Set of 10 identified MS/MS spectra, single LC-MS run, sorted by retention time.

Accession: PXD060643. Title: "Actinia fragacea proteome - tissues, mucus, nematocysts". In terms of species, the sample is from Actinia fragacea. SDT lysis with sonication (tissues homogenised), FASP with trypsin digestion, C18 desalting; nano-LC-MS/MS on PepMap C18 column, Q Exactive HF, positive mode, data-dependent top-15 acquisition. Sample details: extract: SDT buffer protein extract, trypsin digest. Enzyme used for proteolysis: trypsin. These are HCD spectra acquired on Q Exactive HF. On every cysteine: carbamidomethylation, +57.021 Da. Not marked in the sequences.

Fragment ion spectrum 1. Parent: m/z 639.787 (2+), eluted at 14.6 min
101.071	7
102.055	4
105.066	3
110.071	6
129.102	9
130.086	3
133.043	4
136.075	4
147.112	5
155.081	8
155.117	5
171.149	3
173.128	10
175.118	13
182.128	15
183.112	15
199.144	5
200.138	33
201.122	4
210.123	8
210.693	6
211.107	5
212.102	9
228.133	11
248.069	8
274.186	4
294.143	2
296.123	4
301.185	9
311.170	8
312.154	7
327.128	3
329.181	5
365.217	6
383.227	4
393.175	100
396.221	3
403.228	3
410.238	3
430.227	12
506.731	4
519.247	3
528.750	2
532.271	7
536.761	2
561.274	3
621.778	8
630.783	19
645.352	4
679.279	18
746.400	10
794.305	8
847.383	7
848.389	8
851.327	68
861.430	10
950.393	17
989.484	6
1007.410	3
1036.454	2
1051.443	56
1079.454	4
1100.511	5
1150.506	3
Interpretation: QVTVGDCNTER
Conf.: almost certain, 99%
Competing matches: none close
Chemical formula: C49H83N17O21S | Backbone bonds with an ion: 8 of 10 | Protein: Acyl-CoA-binding protein-like (LOC116298362, A0A6P8I5E6) | Precursor neutral mass: 1277.559 Da | Order not shown by the fragments: N8-E10
Explained peaks: 101.071 [a(1)], 102.055 [E immonium], 133.043 [C(cam) immonium], 173.128 [internal-VT-CO], 175.118 [y(1)], 183.112 [internal-VT-H2O], 200.138 [a(2)], 201.122 [internal-VT], 210.123 [b(2)-H2O], 211.107 [b(2)-NH3], 228.133 [b(2)], 301.185 [a(3)], 311.170 [b(3)-H2O], 312.154 [b(3)-NH3], 329.181 [b(3)], 410.238 [b(4)-H2O], 519.247 [y(4)], 630.783 [precursor-H2O²⁺], 679.279 [y(5)], 794.305 [y(6)], 851.327 [y(7)], 950.393 [y(8)], 1051.443 [y(9)], 1150.506 [y(10)]

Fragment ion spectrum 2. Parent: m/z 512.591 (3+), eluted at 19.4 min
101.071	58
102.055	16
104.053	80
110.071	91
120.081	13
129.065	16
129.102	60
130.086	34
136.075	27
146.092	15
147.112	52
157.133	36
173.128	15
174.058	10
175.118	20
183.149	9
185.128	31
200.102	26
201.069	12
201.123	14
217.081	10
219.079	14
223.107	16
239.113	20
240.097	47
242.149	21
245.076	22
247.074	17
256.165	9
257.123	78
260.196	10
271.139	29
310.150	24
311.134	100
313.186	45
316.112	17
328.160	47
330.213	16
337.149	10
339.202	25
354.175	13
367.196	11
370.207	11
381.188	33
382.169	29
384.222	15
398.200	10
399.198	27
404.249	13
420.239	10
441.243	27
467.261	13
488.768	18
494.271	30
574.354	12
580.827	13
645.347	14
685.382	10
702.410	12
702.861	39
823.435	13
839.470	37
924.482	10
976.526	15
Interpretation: MDEAIHHQGISGIK
Conf.: almost certain, 99%
Competing matches: none close
Chemical formula: C65H106N20O21S | Backbone bonds with an ion: 10 of 13 | Protein: Vinculin (LOC116293823, A0A6P8HPZ5) | Precursor neutral mass: 1534.751 Da | Specificity: one end was not made by the enzyme | Order not shown by the fragments: A4-I5, G9-I10, S11-G12
Explained peaks: 101.071 [Q immonium], 102.055 [E immonium], 104.053 [M immonium], 110.071 [H immonium], 129.102 [y(1)-H2O], 130.086 [y(1)-NH3], 147.112 [y(1)], 219.079 [a(2)], 247.074 [b(2)], 260.196 [y(2)], 316.112 [internal-DEA], 404.249 [y(4)], 420.239 [y(8)²⁺], 488.768 [y(9)²⁺], 574.354 [y(6)], 580.827 [y(11)²⁺], 645.347 [y(12)²⁺], 685.382 [y(7)-NH3], 702.410 [y(7)], 702.861 [y(13)²⁺], 839.470 [y(8)], 976.526 [y(9)]

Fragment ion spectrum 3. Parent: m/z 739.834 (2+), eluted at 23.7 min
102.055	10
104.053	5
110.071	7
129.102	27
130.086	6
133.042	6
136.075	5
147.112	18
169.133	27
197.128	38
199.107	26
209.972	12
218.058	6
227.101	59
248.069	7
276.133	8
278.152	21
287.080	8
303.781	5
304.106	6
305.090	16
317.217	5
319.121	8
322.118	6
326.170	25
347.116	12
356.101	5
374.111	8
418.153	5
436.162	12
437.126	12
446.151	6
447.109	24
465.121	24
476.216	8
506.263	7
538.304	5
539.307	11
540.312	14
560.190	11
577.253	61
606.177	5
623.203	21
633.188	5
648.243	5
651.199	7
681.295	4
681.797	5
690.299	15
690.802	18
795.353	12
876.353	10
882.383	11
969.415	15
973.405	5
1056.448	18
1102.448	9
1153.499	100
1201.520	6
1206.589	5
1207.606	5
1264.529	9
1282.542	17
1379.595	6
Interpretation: VPEPSSSSSDEVMK
Conf.: almost certain, 99%
Competing matches: none close
Chemical formula: C60H99N15O26S | Backbone bonds with an ion: 11 of 13 | Protein: ADP-ribosylation factor GTPase-activating protein 3-like (LOC116289399, A0A6P8HHS7) | Precursor neutral mass: 1477.653 Da | Specificity: one end was not made by the enzyme | Order not shown by the fragments: S8-D10
Explained peaks: 102.055 [E immonium], 104.053 [M immonium], 129.102 [y(1)-H2O], 130.086 [y(1)-NH3], 147.112 [y(1)], 169.133 [a(2)], 197.128 [b(2)], 199.107 [internal-PE-CO], 227.101 [internal-PE], 278.152 [y(2)], 326.170 [b(3)], 506.263 [y(4)], 577.253 [y(11)²⁺], 681.295 [y(13)-H2O²⁺], 681.797 [y(13)-H2O²⁺ 13C], 690.299 [y(13)²⁺], 690.802 [y(13)²⁺ 13C], 795.353 [y(7)], 882.383 [y(8)], 969.415 [y(9)], 973.405 [b(10)], 1056.448 [y(10)], 1102.448 [b(11)], 1153.499 [y(11)], 1201.520 [b(12)], 1264.529 [y(12)-H2O], 1282.542 [y(12)], 1379.595 [y(13)]

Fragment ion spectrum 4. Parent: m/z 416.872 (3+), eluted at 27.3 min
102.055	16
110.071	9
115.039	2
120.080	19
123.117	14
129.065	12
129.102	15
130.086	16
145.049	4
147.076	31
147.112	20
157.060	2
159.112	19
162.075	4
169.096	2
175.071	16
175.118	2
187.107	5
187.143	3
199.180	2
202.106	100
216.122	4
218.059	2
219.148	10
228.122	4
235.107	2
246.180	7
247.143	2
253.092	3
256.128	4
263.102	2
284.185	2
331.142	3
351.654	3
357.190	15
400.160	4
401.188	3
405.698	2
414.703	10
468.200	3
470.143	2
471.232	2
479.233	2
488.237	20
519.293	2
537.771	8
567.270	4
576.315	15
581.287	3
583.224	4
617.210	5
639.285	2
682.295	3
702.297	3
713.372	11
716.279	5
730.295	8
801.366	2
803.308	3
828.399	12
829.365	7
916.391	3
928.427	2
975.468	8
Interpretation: SSVFDHGCIVK
Conf.: almost certain, 99%
Competing matches: none close
Chemical formula: C54H85N15O17S | Backbone bonds with an ion: 9 of 10 | Precursor neutral mass: 1247.594 Da | Order not shown by the fragments: C8-I9
Explained peaks: 110.071 [H immonium], 120.080 [F immonium], 129.102 [y(1)-H2O], 130.086 [y(1)-NH3], 147.076 [a(2)], 147.112 [y(1)], 157.060 [b(2)-H2O], 159.112 [internal-SV-CO], 169.096 [internal-SV-H2O], 175.071 [b(2)], 187.107 [internal-SV], 218.059 [internal-GC], 219.148 [internal-VF-CO], 235.107 [internal-FD-CO], 246.180 [y(2)], 247.143 [internal-VF], 253.092 [internal-DH], 256.128 [b(3)-H2O], 263.102 [internal-FD], 331.142 [internal-GCI], 357.190 [y(6)²⁺], 400.160 [internal-FDH], 405.698 [y(7)-H2O²⁺], 414.703 [y(7)²⁺], 468.200 [internal-HGCI], 470.143 [internal-DHGC], 479.233 [y(8)-H2O²⁺], 488.237 [y(8)²⁺], 519.293 [y(4)], 537.771 [y(9)²⁺], 576.315 [y(5)], 581.287 [y(10)²⁺], 713.372 [y(6)], 828.399 [y(7)], 975.468 [y(8)]

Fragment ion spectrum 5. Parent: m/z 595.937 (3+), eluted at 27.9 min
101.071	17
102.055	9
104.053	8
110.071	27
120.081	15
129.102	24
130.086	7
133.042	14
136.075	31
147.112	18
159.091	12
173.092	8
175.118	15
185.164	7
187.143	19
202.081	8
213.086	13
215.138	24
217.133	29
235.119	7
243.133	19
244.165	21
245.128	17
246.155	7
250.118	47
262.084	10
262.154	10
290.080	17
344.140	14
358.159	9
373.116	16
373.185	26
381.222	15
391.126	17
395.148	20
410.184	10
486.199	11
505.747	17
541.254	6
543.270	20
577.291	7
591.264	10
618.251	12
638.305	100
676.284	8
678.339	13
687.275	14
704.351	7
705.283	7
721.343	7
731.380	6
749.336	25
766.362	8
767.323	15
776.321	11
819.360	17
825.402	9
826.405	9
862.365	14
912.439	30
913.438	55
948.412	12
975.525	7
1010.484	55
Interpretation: CETINSAPFQPCHPK
Conf.: almost certain, 99%
Competing matches: none close
Chemical formula: C76H116N22O24S2 | Backbone bonds with an ion: 12 of 14 | Protein: Mucin-5AC-like (LOC116293413, A0A6P8HLS4) | Precursor neutral mass: 1784.789 Da | Specificity: one end was not made by the enzyme | Order not shown by the fragments: C1-E2, I4-N5
Explained peaks: 101.071 [Q immonium], 102.055 [E immonium], 110.071 [H immonium], 120.081 [F immonium], 129.102 [y(1)-H2O], 130.086 [y(1)-NH3], 133.042 [a(1)], 147.112 [y(1)], 187.143 [internal-TI-CO], 202.081 [internal-NS], 215.138 [internal-TI], 217.133 [internal-PF-CO], 235.119 [internal-HP], 244.165 [y(2)], 245.128 [internal-PF], 262.084 [a(2)], 290.080 [b(2)], 373.116 [b(3)-H2O], 373.185 [internal-PFQ], 381.222 [y(3)], 391.126 [b(3)], 395.148 [internal-PCH], 486.199 [b(4)-H2O], 505.747 [y(8)²⁺], 541.254 [y(4)], 618.251 [b(5)], 638.305 [y(5)], 687.275 [b(6)-H2O], 705.283 [b(6)], 749.336 [y(6)-NH3], 766.362 [y(6)], 767.323 [internal-PFQPCH], 776.321 [b(7)], 913.438 [y(7)], 1010.484 [y(8)]

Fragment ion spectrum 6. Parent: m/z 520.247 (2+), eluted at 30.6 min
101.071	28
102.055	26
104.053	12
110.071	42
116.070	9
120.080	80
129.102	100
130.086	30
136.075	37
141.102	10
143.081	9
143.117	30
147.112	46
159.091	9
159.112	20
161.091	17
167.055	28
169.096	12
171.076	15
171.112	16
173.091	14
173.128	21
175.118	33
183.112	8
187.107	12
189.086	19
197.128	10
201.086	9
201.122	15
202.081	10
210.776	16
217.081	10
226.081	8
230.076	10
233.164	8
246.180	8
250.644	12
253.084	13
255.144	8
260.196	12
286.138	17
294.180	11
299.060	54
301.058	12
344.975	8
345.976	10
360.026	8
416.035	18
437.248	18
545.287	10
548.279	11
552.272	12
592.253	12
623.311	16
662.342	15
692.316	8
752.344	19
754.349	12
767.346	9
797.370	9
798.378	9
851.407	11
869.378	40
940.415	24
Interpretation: VADMADVYR
Conf.: almost certain, 99%
Competing matches: none close
Chemical formula: C44H70N12O15S | Backbone bonds with an ion: 7 of 8 | Protein: Catenin alpha-2-like (LOC116299831, A0A6P8IB19) | Precursor neutral mass: 1038.479 Da | Specificity: one end was not made by the enzyme | Order not shown by the fragments: V7-Y8
Explained peaks: 104.053 [M immonium], 136.075 [Y immonium], 143.117 [a(2)], 171.112 [b(2)], 175.118 [y(1)], 286.138 [b(3)], 437.248 [y(3)], 552.272 [y(4)], 623.311 [y(5)], 754.349 [y(6)], 869.378 [y(7)], 940.415 [y(8)]

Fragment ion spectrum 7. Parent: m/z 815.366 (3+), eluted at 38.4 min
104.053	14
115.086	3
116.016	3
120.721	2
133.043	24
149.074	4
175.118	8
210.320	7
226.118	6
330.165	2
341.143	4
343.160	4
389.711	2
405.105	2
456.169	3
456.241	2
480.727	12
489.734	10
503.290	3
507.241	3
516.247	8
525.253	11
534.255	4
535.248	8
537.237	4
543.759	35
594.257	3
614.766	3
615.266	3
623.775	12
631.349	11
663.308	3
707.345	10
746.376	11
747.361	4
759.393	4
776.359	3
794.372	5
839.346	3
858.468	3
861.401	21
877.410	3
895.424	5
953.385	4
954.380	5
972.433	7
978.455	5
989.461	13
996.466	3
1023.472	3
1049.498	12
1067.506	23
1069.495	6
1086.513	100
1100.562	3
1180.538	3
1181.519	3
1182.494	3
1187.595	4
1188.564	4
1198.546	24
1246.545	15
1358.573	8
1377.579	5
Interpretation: N(+0.98)GVQHGLSTTAMCPQDDQNTIR
Conf.: highly likely, 95%
Competing matches: none close
Chemical formula: C97H158N32O38S2 | Backbone bonds with an ion: 15 of 21 | Protein: Collagen alpha-1(XV) chain-like (LOC116299675, A0A6P8IAL6) | Precursor neutral mass: 2443.076 Da | Order not shown by the fragments: N1-H5, N19-I21
Explained peaks: 104.053 [M immonium], 133.043 [C(cam) immonium], 175.118 [y(1)], 226.118 [internal-PQ], 341.143 [internal-PQD], 456.169 [internal-PQDD], 489.734 [b(10)-H2O²⁺], 503.290 [y(4)], 525.253 [b(11)-H2O²⁺], 534.255 [b(11)²⁺], 535.248 [y(9)-NH3²⁺], 537.237 [b(5)], 543.759 [y(9)²⁺], 594.257 [b(6)], 614.766 [y(10)-H2O²⁺], 615.266 [y(10)-NH3²⁺], 623.775 [y(10)²⁺], 631.349 [y(5)], 707.345 [b(7)], 746.376 [y(6)], 776.359 [b(8)-H2O], 794.372 [b(8)], 861.401 [y(7)], 877.410 [b(9)-H2O], 895.424 [b(9)], 972.433 [y(8)-NH3], 978.455 [b(10)-H2O], 989.461 [y(8)], 996.466 [b(10)], 1049.498 [b(11)-H2O], 1067.506 [b(11)], 1069.495 [y(9)-NH3], 1086.513 [y(9)], 1180.538 [b(12)-H2O], 1181.519 [b(12)-NH3], 1198.546 [b(12)], 1246.545 [y(10)], 1358.573 [b(13)], 1377.579 [y(11)]

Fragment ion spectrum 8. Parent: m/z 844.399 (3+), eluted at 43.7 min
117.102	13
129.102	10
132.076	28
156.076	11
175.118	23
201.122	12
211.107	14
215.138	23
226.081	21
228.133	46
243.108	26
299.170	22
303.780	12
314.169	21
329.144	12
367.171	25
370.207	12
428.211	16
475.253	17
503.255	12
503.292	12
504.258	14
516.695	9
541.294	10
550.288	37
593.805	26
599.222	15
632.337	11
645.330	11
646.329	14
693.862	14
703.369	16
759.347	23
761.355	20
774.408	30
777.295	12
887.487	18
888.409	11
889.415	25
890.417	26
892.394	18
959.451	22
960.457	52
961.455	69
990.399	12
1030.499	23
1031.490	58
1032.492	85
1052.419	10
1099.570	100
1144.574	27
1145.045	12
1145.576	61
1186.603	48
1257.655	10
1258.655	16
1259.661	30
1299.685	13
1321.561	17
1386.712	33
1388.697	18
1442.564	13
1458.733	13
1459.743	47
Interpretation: NQNDSDQTEISLSPDLAAEEAKR
Conf.: almost certain, 99%
Competing matches: none close
Chemical formula: C102H167N31O44 | Backbone bonds with an ion: 12 of 22 | Protein: Tumor protein D54-like isoform X1 (LOC116290092, A0A6P8H936) | Precursor neutral mass: 2530.175 Da | Specificity: one end was not made by the enzyme | Order not shown by the fragments: N1-Q2, N3-D4, S5-I10, P14-D15, E20-K22
Explained peaks: 175.118 [y(1)], 226.081 [b(2)-NH3], 243.108 [b(2)], 503.292 [y(4)], 550.288 [y(10)²⁺], 593.805 [y(11)²⁺], 632.337 [y(5)], 693.862 [y(13)²⁺], 703.369 [y(6)], 774.408 [y(7)], 887.487 [y(8)], 1030.499 [y(19)²⁺], 1099.570 [y(10)], 1145.045 [y(21)²⁺], 1186.603 [y(11)], 1299.685 [y(12)], 1386.712 [y(13)]

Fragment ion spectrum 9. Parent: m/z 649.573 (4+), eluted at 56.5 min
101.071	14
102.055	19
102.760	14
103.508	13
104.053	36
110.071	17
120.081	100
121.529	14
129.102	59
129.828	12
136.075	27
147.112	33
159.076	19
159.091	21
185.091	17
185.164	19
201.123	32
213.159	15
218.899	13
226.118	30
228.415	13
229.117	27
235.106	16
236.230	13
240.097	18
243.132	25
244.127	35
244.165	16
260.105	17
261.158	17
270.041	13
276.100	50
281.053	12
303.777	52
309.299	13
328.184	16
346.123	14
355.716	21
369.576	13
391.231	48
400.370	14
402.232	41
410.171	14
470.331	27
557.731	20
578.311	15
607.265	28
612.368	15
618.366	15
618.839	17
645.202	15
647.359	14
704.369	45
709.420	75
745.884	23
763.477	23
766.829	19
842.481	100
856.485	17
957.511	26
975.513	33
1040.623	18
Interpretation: HSKDDSEVSEVLNPSNFPPLPTGK isolated at M+1
Conf.: highly likely, 85%
Competing matches: none close
Chemical formula: C113H176N30O40 | Backbone bonds with an ion: 7 of 23 | Protein: La-related protein 4B-like isoform X1 (LOC116303462, A0A6P8IPR5) | Precursor neutral mass: 2594.263 Da (M+1 peak) | Order not shown by the fragments: H1-E10, L12-N16, P19-L20, P21-G23
Explained peaks: 102.055 [E immonium], 110.071 [H immonium], 120.081 [F immonium], 129.102 [y(1)-H2O], 147.112 [y(1)], 402.232 [y(4)], 557.731 [b(10)²⁺], 607.265 [b(11)²⁺], 612.368 [y(6)], 709.420 [y(7)], 856.485 [y(8)]

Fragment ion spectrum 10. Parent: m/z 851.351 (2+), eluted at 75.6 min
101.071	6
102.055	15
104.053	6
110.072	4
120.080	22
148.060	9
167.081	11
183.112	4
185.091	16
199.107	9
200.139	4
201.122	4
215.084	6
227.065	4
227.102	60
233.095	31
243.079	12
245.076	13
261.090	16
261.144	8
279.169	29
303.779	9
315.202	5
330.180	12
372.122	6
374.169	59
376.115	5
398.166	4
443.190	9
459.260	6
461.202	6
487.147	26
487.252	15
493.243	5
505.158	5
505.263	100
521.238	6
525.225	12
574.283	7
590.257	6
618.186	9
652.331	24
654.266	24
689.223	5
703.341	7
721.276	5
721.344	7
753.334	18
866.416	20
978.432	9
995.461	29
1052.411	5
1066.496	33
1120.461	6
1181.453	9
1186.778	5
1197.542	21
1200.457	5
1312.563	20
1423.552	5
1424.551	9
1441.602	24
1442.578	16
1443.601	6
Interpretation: EMEDMAELVEQNLE with a sodium ion in place of a proton (+21.982 Da); the site is not settled
Conf.: highly likely, 90%
Competing matches: none close
Protein: Tropomyosin-2-like (LOC116295717, A0A6P8I3W1) | Precursor neutral mass: 1700.687 Da
Explained peaks: 101.071 [Q immonium], 102.055 [a(1)], 104.053 [M immonium], 148.060 [y(1)], 227.065 [internal-ED-H2O], 233.095 [a(2)], 243.079 [b(2)-H2O], 245.076 [internal-ED], 261.090 [b(2)], 261.144 [y(2)], 372.122 [b(3)-H2O], 376.115 [internal-MED], 487.147 [b(4)-H2O], 505.158 [b(4)], 618.186 [b(5)-H2O], 654.266 [y(5)], 689.223 [b(6)-H2O], 753.334 [y(6)], 866.416 [y(7)], 978.432 [y(8)-NH3], 995.461 [y(8)], 1066.496 [y(9)], 1181.453 [b(10)-H2O], 1197.542 [y(10)], 1312.563 [y(11)], 1423.552 [b(12)-H2O], 1441.602 [y(12)]